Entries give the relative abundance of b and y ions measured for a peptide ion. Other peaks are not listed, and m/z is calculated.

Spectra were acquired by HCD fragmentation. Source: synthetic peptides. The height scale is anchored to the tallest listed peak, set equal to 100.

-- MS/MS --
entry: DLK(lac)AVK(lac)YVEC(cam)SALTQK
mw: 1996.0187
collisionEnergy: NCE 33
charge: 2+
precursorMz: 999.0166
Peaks
picco 147.113: 15 <y1>
picco 229.118: 20 <b2>
picco 275.171: 8 <y2>
picco 376.219: 30 <y3>
picco 429.234: 100 <b3>
picco 489.303: 18 <y4>
picco 500.271: 49 <b4>
picco 560.340: 11 <y5>
picco 599.340: 12 <b5>
picco 647.372: 13 <y6>
picco 799.456: 7 <b6>
picco 1198.577: 5 <y10>
picco 1350.661: 3 <b10>

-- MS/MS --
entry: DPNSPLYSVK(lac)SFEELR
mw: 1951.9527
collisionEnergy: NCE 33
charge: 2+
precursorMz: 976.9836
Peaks
picco 175.119: 100 <y1>
picco 213.087: 7 <b2>
picco 288.203: 8 <y2>
picco 780.389: 9 <y6>
picco 919.470: 26 <y15++>
picco 980.505: 14 <y7>
picco 1079.573: 11 <y8>
picco 1166.605: 21 <y9>
picco 1329.668: 10 <y10>
picco 1539.805: 19 <y12>

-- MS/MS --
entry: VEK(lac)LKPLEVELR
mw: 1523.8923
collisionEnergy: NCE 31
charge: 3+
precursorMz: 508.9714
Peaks
picco 175.119: 35 <y1>
picco 229.118: 49 <b2>
picco 258.661: 1 <y4++>
picco 288.203: 45 <y2>
picco 384.237: 3 <b6++>
picco 417.246: 19 <y3>
picco 428.250: 38 <y7++>
picco 429.234: 33 <b3>
picco 492.298: 26 <y8++>
picco 516.314: 44 <y4>
picco 542.318: 5 <b4>
picco 548.840: 4 <y9++>
picco 645.357: 34 <y5>
picco 648.898: 78 <y10++>
picco 670.413: 1 <b5>
picco 713.419: 46 <y11++>
picco 758.441: 18 <y6>
picco 855.493: 100 <y7>
picco 880.550: 2 <b7>
picco 983.588: 8 <y8>
picco 1009.593: 6 <b8>
picco 1096.672: 9 <y9>
picco 1108.661: 1 <b9>

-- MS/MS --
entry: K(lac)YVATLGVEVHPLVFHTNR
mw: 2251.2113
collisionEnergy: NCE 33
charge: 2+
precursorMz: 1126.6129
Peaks
picco 175.119: 30 <y1>
picco 364.187: 66 <b2>
picco 463.255: 77 <b3>
picco 527.268: 11 <y4>
picco 534.292: 15 <b4>
picco 674.337: 33 <y5>
picco 809.447: 17 <y14++>
picco 886.489: 14 <y7>
picco 983.542: 100 <y8>
picco 1120.601: 71 <y9>
picco 1348.712: 36 <y11>
picco 1504.802: 51 <y13>
picco 1617.886: 18 <y14>

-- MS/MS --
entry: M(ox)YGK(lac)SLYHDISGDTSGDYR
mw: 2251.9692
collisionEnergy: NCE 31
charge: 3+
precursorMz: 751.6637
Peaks
picco 175.119: 16 <y1>
picco 311.106: 23 <b2>
picco 338.182: 100 <y2>
picco 349.659: 1 <y6++>
picco 368.127: 7 <b3>
picco 453.209: 2 <y3>
picco 466.215: 1 <b7++>
picco 510.231: 9 <y4>
picco 534.745: 4 <b8++>
picco 568.244: 5 <b4>
picco 592.258: 22 <b9++>
picco 593.255: 4 <y11++>
picco 597.263: 10 <y5>
picco 655.276: 1 <b5>
picco 661.784: 21 <y12++>
picco 692.316: 1 <b11++>
picco 698.310: 24 <y6>
picco 743.316: 16 <y13++>
picco 768.360: 1 <b6>
picco 778.340: 1 <b13++>
picco 799.858: 5 <y14++>
picco 813.337: 9 <y7>
picco 843.374: 21 <y15++>
picco 870.359: 27 <y8>
picco 931.423: 2 <b7>
picco 943.432: 11 <y16++>
picco 957.391: 56 <y9>
picco 958.404: 20 <b17++>
picco 971.943: 57 <y17++>
picco 1053.474: 7 <y18++>
picco 1068.482: 2 <b8>
picco 1070.475: 23 <y10>
picco 1183.509: 1 <b9>
picco 1185.502: 21 <y11>
picco 1296.593: 1 <b10>
picco 1322.561: 13 <y12>
picco 1485.624: 3 <y13>
picco 1598.708: 1 <y14>
picco 1685.740: 2 <y15>

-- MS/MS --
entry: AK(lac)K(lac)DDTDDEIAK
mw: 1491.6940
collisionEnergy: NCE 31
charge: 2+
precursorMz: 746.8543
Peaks
picco 147.113: 35 <y1>
picco 218.150: 44 <y2>
picco 272.160: 100 <b2>
picco 331.234: 17 <y3>
picco 460.277: 14 <y4>
picco 575.304: 31 <y5>
picco 587.304: 4 <b4>
picco 611.278: 12 <y10++>
picco 638.283: 1 <b10++>
picco 690.330: 12 <y6>
picco 711.336: 17 <y11++>
picco 791.378: 19 <y7>
picco 906.405: 23 <y8>
picco 1021.432: 63 <y9>
picco 1162.475: 1 <b9>
picco 1221.548: 96 <y10>
picco 1275.559: 1 <b10>

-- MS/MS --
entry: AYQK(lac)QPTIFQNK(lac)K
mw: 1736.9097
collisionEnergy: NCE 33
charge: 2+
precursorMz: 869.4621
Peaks
picco 147.113: 2 <y1>
picco 235.108: 11 <b2>
picco 347.229: 8 <y2>
picco 363.166: 18 <b3>
picco 461.272: 16 <y3>
picco 524.295: 2 <y8++>
picco 563.282: 22 <b4>
picco 588.325: 1 <y9++>
picco 589.330: 10 <y4>
picco 691.341: 3 <b5>
picco 736.399: 28 <y5>
picco 752.412: 1 <y11++>
picco 788.394: 1 <b6>
picco 849.483: 8 <y6>
picco 950.531: 6 <y7>
picco 1002.525: 1 <b8>
picco 1047.583: 100 <y8>
picco 1175.642: 7 <y9>
picco 1375.758: 10 <y10>
picco 1503.817: 1 <y11>

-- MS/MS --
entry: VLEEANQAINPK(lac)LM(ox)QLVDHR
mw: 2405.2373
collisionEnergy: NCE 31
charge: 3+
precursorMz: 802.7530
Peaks
picco 175.119: 69 <y1>
picco 213.160: 88 <b2>
picco 312.178: 100 <y2>
picco 342.202: 25 <b3>
picco 427.205: 50 <y3>
picco 471.245: 7 <b4>
picco 514.271: 18 <y8++>
picco 526.273: 22 <y4>
picco 614.329: 8 <y9++>
picco 639.357: 6 <y5>
picco 656.325: 7 <b6>
picco 662.856: 49 <y10++>
picco 690.362: 1 <b12++>
picco 719.877: 27 <y11++>
picco 767.416: 12 <y6>
picco 784.384: 5 <b7>
picco 811.938: 12 <y13++>
picco 820.422: 7 <b14++>
picco 855.421: 6 <b8>
picco 875.967: 16 <y14++>
picco 914.451: 29 <y7>
picco 968.505: 23 <b9>
picco 968.507: 23 <y16++>
picco 1027.535: 24 <y8>
picco 1033.028: 13 <y17++>
picco 1082.548: 5 <b10>
picco 1097.550: 2 <y18++>
picco 1116.570: 4 <b19++>
picco 1179.600: 2 <b11>
picco 1227.651: 5 <y9>
picco 1324.704: 43 <y10>
picco 1438.747: 7 <y11>
picco 1551.831: 6 <y12>

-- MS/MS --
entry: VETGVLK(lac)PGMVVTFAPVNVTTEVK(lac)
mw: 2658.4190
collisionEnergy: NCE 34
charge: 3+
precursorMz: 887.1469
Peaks
picco 110.071: 3 <y1++>
picco 219.134: 1 <y1>
picco 229.118: 18 <b2>
picco 330.166: 5 <b3>
picco 387.187: 9 <b4>
picco 447.245: 3 <y3>
picco 477.269: 5 <b9++>
picco 486.256: 10 <b5>
picco 529.790: 16 <y9++>
picco 542.789: 2 <b10++>
picco 548.293: 12 <y4>
picco 565.309: 7 <y10++>
picco 599.340: 12 <b6>
picco 649.340: 18 <y5>
picco 689.367: 11 <y12++>
picco 748.409: 6 <y6>
picco 799.456: 34 <b7>
picco 862.452: 27 <y7>
picco 953.530: 8 <b9>
picco 956.516: 2 <b18++>
picco 961.520: 10 <y8>
picco 1058.573: 100 <y9>
picco 1084.571: 18 <b10>
picco 1087.593: 2 <y19++>
picco 1129.610: 32 <y10>
picco 1165.637: 2 <y21++>
picco 1183.639: 8 <b11>
picco 1276.678: 15 <y11>
picco 1282.708: 5 <b12>
picco 1377.726: 25 <y12>
picco 1476.794: 8 <y13>

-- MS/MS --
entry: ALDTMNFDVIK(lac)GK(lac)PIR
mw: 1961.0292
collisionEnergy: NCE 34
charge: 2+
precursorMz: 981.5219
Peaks
picco 175.119: 47 <y1>
picco 185.128: 34 <b2>
picco 288.203: 7 <y2>
picco 300.155: 20 <b3>
picco 385.256: 83 <y3>
picco 401.203: 32 <b4>
picco 532.244: 6 <b5>
picco 585.372: 10 <y4>
picco 642.393: 97 <y5>
picco 646.286: 4 <b6>
picco 793.355: 4 <b7>
picco 842.509: 74 <y6>
picco 955.594: 88 <y7>
picco 1007.450: 7 <b9>
picco 1054.662: 63 <y8>
picco 1169.689: 100 <y9>
picco 1316.757: 61 <y10>
picco 1430.800: 77 <y11>
picco 1561.841: 24 <y12>
picco 1662.888: 5 <y13>
picco 1777.915: 6 <y14>

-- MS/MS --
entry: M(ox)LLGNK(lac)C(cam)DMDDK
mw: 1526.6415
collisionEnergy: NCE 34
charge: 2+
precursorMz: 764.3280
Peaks
picco 147.113: 32 <y1>
picco 261.127: 95 <b2>
picco 262.140: 43 <y2>
picco 374.211: 100 <b3>
picco 377.167: 35 <y3>
picco 508.207: 45 <y4>
picco 623.234: 47 <y5>
picco 1154.445: 21 <y9>

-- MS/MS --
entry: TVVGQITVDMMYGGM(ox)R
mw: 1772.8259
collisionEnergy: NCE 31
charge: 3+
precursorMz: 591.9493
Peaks
picco 175.119: 51 <y1>
picco 201.123: 100 <b2>
picco 300.192: 5 <b3>
picco 357.213: 19 <b4>
picco 379.176: 7 <y3>
picco 436.197: 47 <y4>
picco 485.272: 20 <b5>
picco 598.356: 18 <b6>
picco 599.261: 49 <y5>
picco 699.404: 2 <b7>
picco 730.301: 31 <y6>
picco 798.472: 3 <b8>
picco 861.342: 12 <y7>
picco 913.499: 22 <b9>
picco 976.369: 6 <y8>
picco 1044.539: 1 <b10>
picco 1075.437: 4 <y9>
picco 1176.485: 12 <y10>
picco 1289.569: 2 <y11>

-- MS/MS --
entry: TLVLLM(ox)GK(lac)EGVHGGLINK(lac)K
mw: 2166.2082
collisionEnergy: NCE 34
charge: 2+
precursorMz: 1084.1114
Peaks
picco 147.113: 8 <y1>
picco 215.139: 100 <b2>
picco 314.207: 68 <b3>
picco 347.229: 29 <y2>
picco 427.292: 18 <b4>
picco 461.272: 16 <y3>
picco 574.356: 11 <y4>
picco 744.461: 7 <y6>
picco 801.483: 27 <y7>
picco 938.542: 36 <y8>
picco 1094.632: 14 <y10>
picco 1223.674: 14 <y11>
picco 1480.783: 26 <b14>
picco 1480.812: 26 <y13>

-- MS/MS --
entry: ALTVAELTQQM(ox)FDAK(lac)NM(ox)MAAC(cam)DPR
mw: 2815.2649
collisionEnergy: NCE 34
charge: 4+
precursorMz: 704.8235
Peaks
picco 175.119: 8 <y1>
picco 185.128: 10 <b2>
picco 272.172: 100 <y2>
picco 286.176: 8 <b3>
picco 385.245: 1 <b4>
picco 925.454: 1 <b16++>
picco 998.971: 1 <b17++>
picco 1064.492: 1 <b18++>
picco 1081.422: 1 <y9>